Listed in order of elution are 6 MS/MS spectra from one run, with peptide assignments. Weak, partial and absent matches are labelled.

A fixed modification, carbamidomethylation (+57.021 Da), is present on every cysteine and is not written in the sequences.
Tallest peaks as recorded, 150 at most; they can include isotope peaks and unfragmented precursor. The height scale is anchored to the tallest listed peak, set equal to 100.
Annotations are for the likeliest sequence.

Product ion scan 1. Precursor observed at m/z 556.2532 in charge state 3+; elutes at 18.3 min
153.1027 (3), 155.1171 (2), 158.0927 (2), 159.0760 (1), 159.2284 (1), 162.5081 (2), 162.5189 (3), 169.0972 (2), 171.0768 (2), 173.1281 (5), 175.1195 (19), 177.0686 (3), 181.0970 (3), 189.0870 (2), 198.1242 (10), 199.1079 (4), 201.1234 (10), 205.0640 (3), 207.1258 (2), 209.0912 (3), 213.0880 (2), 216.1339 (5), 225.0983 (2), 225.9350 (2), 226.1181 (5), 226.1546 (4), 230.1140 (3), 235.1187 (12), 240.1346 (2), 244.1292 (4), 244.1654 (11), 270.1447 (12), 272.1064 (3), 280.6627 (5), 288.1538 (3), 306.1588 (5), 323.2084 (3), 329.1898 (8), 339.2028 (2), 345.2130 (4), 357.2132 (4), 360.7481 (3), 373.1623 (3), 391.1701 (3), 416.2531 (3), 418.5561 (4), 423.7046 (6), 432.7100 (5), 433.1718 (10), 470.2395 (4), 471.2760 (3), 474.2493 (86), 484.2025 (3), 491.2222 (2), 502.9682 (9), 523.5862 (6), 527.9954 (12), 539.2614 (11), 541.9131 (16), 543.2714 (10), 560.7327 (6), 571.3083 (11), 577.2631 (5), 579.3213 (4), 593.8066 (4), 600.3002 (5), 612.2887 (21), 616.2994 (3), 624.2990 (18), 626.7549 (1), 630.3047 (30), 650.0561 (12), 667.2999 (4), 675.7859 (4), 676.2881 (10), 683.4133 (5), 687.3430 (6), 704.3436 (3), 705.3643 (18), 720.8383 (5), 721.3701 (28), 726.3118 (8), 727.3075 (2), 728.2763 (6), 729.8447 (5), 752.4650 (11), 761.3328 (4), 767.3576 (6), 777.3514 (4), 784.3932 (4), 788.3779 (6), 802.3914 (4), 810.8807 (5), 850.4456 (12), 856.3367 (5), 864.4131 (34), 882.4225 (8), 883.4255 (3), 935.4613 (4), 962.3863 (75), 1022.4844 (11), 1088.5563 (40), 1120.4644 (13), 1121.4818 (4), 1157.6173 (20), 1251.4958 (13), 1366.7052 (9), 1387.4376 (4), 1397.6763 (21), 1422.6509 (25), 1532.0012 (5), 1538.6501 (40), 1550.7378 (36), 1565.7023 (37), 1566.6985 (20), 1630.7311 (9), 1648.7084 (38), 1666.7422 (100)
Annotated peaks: 175.1195 = y1 +R, 306.1588 = y2 +M, 474.2493 = y4 +PA, 728.2763 = y6 +SS[+79.9663], 433.1718 = y7++ +H, 962.3863 = y8 +P, 1120.4644 = y10 +SA, 560.7327 = y10++, 1251.4958 = y11 +M, 675.7859 = y12++ +V, 726.3118 = y13++ +T, 1538.6501 = y14 +S, 216.1339 = b2 +KS, 416.2531 = b4 +TV, 705.3643 = b7 +MSA, 470.2395 = b9++ +PH, 158.0927 = y1-NH3, 543.2714 = y5-H3PO4, 630.3047 = y6-H3PO4, 767.3576 = y7-H3PO4, 864.4131 = y8-H3PO4, 432.7100 = y8-H3PO4++, 935.4613 = y9-H3PO4, 1022.4844 = y10-H3PO4, 577.2631 = y11-H3PO4++, 720.8383 = y14-H3PO4++, 198.1242 = b2-H2O, 199.1079 = b2-NH3, 687.3430 = b7-H2O, 784.3932 = b8-H2O, 523.5862 = parent-H3PO4+++, 1666.7422 = parent, 270.1447 = STV-H2O internal, 288.1538 = STV internal
Interpretation: KSTVMSAPHSS[+79.9663]PAMR
Match confidence: 90%
Close rivals: KSTVMSAPHS[+79.9663]SPAMR - 10%
Positional isomers that this scan does not fully resolve.
Formula: C65H112N21O24PS2

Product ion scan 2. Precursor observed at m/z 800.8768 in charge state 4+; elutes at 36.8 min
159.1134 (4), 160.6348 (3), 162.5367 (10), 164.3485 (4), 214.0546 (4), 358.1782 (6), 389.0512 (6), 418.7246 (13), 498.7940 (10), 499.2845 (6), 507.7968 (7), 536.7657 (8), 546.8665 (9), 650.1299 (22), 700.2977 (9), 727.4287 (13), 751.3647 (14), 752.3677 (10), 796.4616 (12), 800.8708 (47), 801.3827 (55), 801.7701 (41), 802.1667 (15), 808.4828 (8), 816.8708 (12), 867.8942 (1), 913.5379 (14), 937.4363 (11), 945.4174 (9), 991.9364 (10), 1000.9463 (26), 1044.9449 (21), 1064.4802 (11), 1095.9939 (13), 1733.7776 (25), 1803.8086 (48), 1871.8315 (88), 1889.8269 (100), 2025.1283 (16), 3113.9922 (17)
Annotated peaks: 536.7657 = y9++, 358.1782 = y9+++, 816.8708 = y14++, 1733.7776 = y15 +T, 727.4287 = b7, 913.5379 = b9 +SV, 507.7968 = b10++ +T, 1889.8269 = y17-H3PO4, 945.4174 = y17-H3PO4++, 796.4616 = b8-H2O, 498.7940 = b10-H2O++, 499.2845 = b10-NH3++, 800.8708 = parent++++
Interpretation: STTKPVISVTAQSS[+79.9663]TESTQDAYHEGRPSR
Match confidence: 50%
Close rivals: STTKPVISVTAQS[+79.9663]STESTQDAYHEGRPSR - 30%; STTKPVISVTAQSST[+79.9663]ESTQDAYHEGRPSR - 10%
Positional isomers that this scan does not fully resolve.

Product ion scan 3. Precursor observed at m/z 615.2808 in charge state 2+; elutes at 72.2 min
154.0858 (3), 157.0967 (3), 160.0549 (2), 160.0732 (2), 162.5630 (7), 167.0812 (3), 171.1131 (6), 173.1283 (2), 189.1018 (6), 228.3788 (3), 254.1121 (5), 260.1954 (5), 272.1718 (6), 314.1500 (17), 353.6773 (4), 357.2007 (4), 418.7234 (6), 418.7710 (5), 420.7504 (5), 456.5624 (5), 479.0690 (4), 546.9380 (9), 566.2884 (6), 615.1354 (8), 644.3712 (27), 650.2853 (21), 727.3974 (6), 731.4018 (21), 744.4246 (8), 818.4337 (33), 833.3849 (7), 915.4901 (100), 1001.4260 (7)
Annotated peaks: 644.3712 = y6, 731.4018 = y7 +S, 818.4337 = y8 +S, 915.4901 = y9 +P, 357.2007 = y7-H2O++, 314.1500 = b3-H3PO4, 566.2884 = parent-H3PO4++, 171.1131 = GL internal
Interpretation: S[+79.9663]FPSSPGLTTR
Match confidence: 90%
Close rivals: none in contention
Formula: C50H81N14O20P; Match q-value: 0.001

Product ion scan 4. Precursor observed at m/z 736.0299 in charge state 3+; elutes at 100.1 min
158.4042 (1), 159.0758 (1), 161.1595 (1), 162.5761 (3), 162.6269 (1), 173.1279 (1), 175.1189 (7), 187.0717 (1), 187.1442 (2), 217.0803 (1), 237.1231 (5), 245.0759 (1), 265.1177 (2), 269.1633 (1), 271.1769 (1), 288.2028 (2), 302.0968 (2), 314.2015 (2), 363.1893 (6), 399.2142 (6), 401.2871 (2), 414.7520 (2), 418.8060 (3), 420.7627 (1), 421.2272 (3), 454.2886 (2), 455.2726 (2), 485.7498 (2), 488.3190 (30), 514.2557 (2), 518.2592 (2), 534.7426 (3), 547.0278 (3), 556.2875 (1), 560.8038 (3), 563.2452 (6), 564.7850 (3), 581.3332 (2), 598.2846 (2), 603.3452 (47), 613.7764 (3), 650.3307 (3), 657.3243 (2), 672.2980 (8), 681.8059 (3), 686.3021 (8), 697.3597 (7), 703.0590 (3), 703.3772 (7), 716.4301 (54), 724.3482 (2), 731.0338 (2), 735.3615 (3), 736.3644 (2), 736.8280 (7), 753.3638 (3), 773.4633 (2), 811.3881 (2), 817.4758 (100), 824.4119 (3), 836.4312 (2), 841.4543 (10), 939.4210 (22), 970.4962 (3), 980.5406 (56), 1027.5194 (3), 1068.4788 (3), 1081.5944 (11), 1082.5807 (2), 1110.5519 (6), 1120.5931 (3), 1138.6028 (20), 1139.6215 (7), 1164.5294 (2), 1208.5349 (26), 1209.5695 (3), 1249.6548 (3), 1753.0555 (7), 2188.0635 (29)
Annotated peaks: 175.1189 = y1 +R, 288.2028 = y2 +I, 401.2871 = y3 +I, 488.3190 = y4 +S, 603.3452 = y5 +D, 716.4301 = y6 +L, 817.4758 = y7 +T, 980.5406 = y8 +Y, 1081.5944 = y9 +T, 1138.6028 = y10 +G, 753.3638 = b6, 824.4119 = b7 +A, 939.4210 = b8 +D, 1068.4788 = b9 +E, 534.7426 = b9++, 563.2452 = b10++ +G, 613.7764 = b11++ +T, 271.1769 = y2-NH3, 1120.5931 = y10-H2O, 560.8038 = y10-H2O++, 1249.6548 = y11-H2O, 455.2726 = b4-H3PO4, 841.4543 = b8-H3PO4, 421.2272 = b8-H3PO4++, 970.4962 = b9-H3PO4, 485.7498 = b9-H3PO4++, 1027.5194 = b10-H3PO4, 514.2557 = b10-H3PO4++, 1208.5349 = b11-H2O, 564.7850 = b11-H3PO4++, 686.3021 = b12-H2O++, 703.3772 = parent-H3PO4+++, 159.0758 = GT internal, 187.0717 = AD internal, 217.0803 = DE-CO internal, 237.1231 = TY-CO internal, 245.0759 = DE internal, 265.1177 = TY internal, 302.0968 = DEG internal
Interpretation: KRTS[+79.9663]SIADEGTYTLDSIIR
Match confidence: 50%
Close rivals: KRTSS[+79.9663]IADEGTYTLDSIIR - 25%; KRT[+79.9663]SSIADEGTYTLDSIIR - 20%
Positional isomers that this scan does not fully resolve.

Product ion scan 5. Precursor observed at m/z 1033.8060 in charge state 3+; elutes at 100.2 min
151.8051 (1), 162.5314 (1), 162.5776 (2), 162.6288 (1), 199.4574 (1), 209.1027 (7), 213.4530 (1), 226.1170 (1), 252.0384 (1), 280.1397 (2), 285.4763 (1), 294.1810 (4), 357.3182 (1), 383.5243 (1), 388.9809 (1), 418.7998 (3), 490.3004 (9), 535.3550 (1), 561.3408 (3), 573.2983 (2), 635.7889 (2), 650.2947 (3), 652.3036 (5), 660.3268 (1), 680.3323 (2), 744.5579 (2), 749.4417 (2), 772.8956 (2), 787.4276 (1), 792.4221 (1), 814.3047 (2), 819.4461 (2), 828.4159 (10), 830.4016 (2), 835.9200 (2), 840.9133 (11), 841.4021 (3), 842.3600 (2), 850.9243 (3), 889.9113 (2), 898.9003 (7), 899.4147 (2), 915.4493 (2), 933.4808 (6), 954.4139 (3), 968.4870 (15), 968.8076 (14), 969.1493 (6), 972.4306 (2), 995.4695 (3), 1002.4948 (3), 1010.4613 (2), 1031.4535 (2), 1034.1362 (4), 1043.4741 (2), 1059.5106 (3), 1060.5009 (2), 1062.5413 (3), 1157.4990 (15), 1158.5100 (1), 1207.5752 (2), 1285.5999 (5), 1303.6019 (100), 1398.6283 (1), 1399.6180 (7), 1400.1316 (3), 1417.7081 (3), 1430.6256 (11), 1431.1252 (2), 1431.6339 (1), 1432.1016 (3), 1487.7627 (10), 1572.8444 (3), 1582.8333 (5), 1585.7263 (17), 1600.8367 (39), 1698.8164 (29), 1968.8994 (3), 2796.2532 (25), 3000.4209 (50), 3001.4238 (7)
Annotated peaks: 294.1810 = y2 +FK, 490.3004 = y4 +PV, 561.3408 = y5 +A, 1303.6019 = y11, 652.3036 = y11++, 772.8956 = y13++ +KI, 830.4016 = y14++ +D, 209.1027 = b2 +AH, 280.1397 = b3 +A, 749.4417 = b7, 1031.4535 = b9 +S[+79.9663]D, 842.3600 = b14++, 898.9003 = b15++ +I, 1285.5999 = y11-H2O, 899.4147 = b8-NH3, 933.4808 = b9-H3PO4, 1062.5413 = b10-H3PO4, 1585.7263 = b14-H3PO4, 1698.8164 = b15-H3PO4
Interpretation: AHALSRIS[+79.9663]DES[+79.9663]LDKIPEEEEEAPVFK
Match confidence: 75%
Close rivals: AHALS[+79.9663]RISDES[+79.9663]LDKIPEEEEEAPVFK - 10%
Positional isomers that this scan does not fully resolve.

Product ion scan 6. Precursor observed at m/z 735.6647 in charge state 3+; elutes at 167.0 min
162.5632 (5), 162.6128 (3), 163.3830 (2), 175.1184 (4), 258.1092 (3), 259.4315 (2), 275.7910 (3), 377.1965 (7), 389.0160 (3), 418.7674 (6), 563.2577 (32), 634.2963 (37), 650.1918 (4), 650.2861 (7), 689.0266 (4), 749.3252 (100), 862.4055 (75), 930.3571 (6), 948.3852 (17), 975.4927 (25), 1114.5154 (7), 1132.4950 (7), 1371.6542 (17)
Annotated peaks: 175.1184 = y1 +R, 377.1965 = y3 +AM, 563.2577 = y5 +GE, 634.2963 = y6 +A, 749.3252 = y7 +D, 862.4055 = y8 +I, 975.4927 = y9 +L, 948.3852 = b9-H3PO4, 258.1092 = AGE internal
Interpretation: ELSEESS[+79.9663]FGLALIDAGEAMR
Match confidence: 30%
Close rivals: ELSEES[+79.9663]SFGLALIDAGEAMR - 30%; ELS[+79.9663]EESSFGLALIDAGEAMR - 25%
Positional isomers that this scan does not fully resolve.

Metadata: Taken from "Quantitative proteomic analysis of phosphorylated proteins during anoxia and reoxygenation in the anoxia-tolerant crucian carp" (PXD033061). This sample is of Carassius carassius origin. Recorded for this sample: material: brain; extract: phosphopeptides (TiO2 enrichment). Proteolytic enzyme: trypsin. Measured on Q Exactive.